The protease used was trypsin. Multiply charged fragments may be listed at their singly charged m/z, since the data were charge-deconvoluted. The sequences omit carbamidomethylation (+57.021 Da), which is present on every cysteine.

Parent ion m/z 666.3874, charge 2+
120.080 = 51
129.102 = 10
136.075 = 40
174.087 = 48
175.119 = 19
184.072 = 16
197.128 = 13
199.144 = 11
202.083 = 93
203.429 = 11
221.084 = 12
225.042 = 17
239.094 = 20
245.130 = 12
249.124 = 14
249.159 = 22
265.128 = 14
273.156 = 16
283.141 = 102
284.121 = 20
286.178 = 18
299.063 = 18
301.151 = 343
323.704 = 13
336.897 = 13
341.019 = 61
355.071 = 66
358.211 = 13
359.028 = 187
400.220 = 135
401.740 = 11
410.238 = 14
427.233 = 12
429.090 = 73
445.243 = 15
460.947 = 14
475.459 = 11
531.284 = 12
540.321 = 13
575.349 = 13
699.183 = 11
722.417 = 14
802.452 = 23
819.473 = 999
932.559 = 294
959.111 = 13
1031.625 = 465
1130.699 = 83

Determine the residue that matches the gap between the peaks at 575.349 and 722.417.
Peak-to-peak difference 147.068; matches phenylalanine (F), residue mass 147.068.

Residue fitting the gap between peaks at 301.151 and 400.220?
The spacing comes out at 99.069. That corresponds to valine (V), residue mass 99.068.

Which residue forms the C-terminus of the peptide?
R, arginine.

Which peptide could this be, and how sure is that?
NSVVIPFISISR
Estimated confidence: 99%
Lower-ranked matches: none

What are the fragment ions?
819.473: y7
1031.625: y9
301.151: b3
932.559: y8
400.220: b4
283.141: b3-H2O
202.083: b2
1130.699: y10
120.080: Imm-F
174.087: a2
802.452: y7-NH3
284.121: b3-NH3
175.119: y1
286.178: int(SVV)
184.072: b2-H2O
273.156: a3
445.243: y4-NH3
722.417: y6
410.238: y7^2
358.211: y3-NH3
575.349: y5
245.130: int(PF)
199.144: int(VV)

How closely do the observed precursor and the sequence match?
Against the calculated m/z of 666.3877, the error is -0.5 ppm.

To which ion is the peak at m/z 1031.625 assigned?
m/z 1031.625 is due to y9, that is, the last 9 residues (VIPFISISR), charge 1+.

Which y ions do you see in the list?
y1, y5, y6, y7, y8, y9 and y10.